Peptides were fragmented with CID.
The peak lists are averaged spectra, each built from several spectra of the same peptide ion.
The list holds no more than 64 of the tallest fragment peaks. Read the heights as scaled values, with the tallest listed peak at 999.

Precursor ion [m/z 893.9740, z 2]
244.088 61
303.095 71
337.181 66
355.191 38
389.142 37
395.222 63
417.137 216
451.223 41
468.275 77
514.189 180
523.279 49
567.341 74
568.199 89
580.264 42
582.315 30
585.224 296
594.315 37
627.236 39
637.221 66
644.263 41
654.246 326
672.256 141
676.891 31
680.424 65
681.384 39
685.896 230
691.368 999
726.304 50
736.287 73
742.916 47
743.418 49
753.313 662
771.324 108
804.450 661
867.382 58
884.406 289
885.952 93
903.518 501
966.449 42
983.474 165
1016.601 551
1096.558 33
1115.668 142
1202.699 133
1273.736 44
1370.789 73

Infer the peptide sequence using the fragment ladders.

For the precursor at m/z 893.9740 in charge state 2+, the neutral mass is 1785.933 Da.

y series (read from the C-terminus; start 19.018, water plus a proton):
y ion 395.222: +376.204 = a gap, left open
y ion 523.279: +128.057 = Q
y ion 594.315: +71.036 = A
y ion 691.368: +97.053 = P
y ion 804.450: +113.082 = L/I
y ion 903.518: +99.068 = V
y ion 1016.601: +113.083 = L/I
y ion 1115.668: +99.067 = V
y ion 1202.699: +87.031 = S
y ion 1273.736: +71.037 = A
y ion 1370.789: +97.053 = P
Last y ion to whole peptide (MH+): 416.15 = a gap, left open

From the N-terminus, the b series, with one proton (1.007) as its origin:
b ion 303.095: +302.088 = a gap, left open
b ion 417.137: +114.042 = N
b ion 514.189: +97.052 = P
b ion 585.224: +71.035 = A
b ion 672.256: +87.032 = S
b ion 771.324: +99.068 = V
b ion 884.406: +113.082 = L/I
b ion 983.474: +99.068 = V
b ion 1096.558: +113.084 = L/I

Result: <gap 302.088>NPASVLVLPAQ<gap 376.204>, incomplete where a mass is shown. Any L could be I.

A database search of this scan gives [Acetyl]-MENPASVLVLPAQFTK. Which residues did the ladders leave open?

302.088 Da is [Acetyl]-ME, whose residues add up to 302.094.
376.204 Da is FTK, whose residues add up to 376.211.
Peptide mass: 1785.934 Da (calculated).

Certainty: 99%
Peak labels:
244.088	int. EN
303.095	b2
355.191	int. PASV
389.142	a3
395.222	y3
417.137	b3
468.275	int. PASVL
514.189	b4
523.279	y4
567.341	int. PASVLV
568.199	b5-NH3
585.224	b5
594.315	y5
644.263	a6
654.246	b6-H2O
672.256	b6
676.891	y13-H2O(2+)
685.896	y13(2+)
691.368	y6
742.916	y14(2+)
743.418	y14(2+) 13C
753.313	b7-H2O
771.324	b7
804.450	y7
867.382	b8-NH3
884.406	b8
903.518	y8
966.449	b9-NH3
983.474	b9
1016.601	y9
1096.558	b10
1115.668	y10
1202.699	y11
1273.736	y12
1370.789	y13